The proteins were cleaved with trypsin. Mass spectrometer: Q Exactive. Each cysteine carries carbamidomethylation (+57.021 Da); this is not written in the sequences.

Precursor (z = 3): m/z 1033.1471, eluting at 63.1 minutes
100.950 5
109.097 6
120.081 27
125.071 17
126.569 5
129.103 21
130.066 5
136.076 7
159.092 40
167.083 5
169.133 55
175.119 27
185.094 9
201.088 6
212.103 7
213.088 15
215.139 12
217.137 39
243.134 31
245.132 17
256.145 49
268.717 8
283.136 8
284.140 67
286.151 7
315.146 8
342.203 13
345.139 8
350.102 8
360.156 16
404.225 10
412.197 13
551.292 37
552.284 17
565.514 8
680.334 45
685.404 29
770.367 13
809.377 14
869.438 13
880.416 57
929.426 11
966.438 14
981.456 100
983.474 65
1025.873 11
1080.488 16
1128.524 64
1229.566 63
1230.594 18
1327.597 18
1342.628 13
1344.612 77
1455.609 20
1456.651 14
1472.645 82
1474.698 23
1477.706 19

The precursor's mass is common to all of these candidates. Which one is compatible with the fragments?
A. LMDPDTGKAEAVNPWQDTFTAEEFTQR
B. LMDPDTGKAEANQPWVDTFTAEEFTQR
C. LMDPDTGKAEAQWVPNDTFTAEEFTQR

It is A, LMDPDTGKAEAVNPWQDTFTAEEFTQR.

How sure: 0.99
Explained peaks: 175.119 -> y1 | 404.225 -> y3 | 551.292 -> y4 | 680.334 -> y5 | 809.377 -> y6 | 880.416 -> y7 | 981.456 -> y8 | 1128.524 -> y9 | 1229.566 -> y10 | 1344.612 -> y11 | 1472.645 -> y12 | 245.132 -> b2 | 360.156 -> b3 | 929.426 -> b9 | 1342.628 -> b13 | 286.151 -> y2-17 | 1327.597 -> y11-17 | 217.137 -> a2 | 185.094 -> internal DP-28 | 201.088 -> internal AE | 212.103 -> internal NP | 213.088 -> internal DP | 256.145 -> internal PW-28 | 284.140 -> internal PW | 315.146 -> internal WQ | 345.139 -> internal QDT | 412.197 -> internal PWQ | 120.081 -> immonium F | 159.092 -> immonium W